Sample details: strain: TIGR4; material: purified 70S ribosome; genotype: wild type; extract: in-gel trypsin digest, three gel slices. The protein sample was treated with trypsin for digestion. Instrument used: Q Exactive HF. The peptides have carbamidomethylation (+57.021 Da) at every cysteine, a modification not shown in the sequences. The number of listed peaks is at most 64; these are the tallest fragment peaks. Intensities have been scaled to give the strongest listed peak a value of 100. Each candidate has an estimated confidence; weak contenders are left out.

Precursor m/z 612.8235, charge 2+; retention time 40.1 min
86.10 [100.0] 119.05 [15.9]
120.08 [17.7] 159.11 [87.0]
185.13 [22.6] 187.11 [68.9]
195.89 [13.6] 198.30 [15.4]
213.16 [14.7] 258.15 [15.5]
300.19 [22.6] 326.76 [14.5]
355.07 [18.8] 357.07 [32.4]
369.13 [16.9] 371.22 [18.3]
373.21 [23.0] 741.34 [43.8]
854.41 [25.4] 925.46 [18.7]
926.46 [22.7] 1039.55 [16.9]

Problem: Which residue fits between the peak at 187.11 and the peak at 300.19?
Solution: The two peaks differ by 113.08; this matches leucine or isoleucine (L/I), residue mass 113.08.

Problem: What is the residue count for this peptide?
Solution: 11 amino acid residues.

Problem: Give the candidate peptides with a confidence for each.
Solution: SVIAIACHPEK, 0.99

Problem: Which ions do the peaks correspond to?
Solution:
m/z 373.21: y3 +PEK
m/z 741.34: y6 +ACH
m/z 854.41: y7 +I
m/z 925.46: y8 +A
m/z 187.11: b2 +SV
m/z 300.19: b3 +I
m/z 258.15: y2-H2O
m/z 159.11: a2
m/z 369.13: internal ACH
m/z 86.10: immonium L/I

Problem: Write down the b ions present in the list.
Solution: b2 and b3.

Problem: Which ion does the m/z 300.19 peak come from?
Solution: Peak m/z 300.19 -> b3: the first 3 residues (SVI), charge 1+.

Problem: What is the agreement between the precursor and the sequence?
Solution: Computed m/z 612.8239, giving -0.6 ppm error.

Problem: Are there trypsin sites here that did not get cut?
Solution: No, none.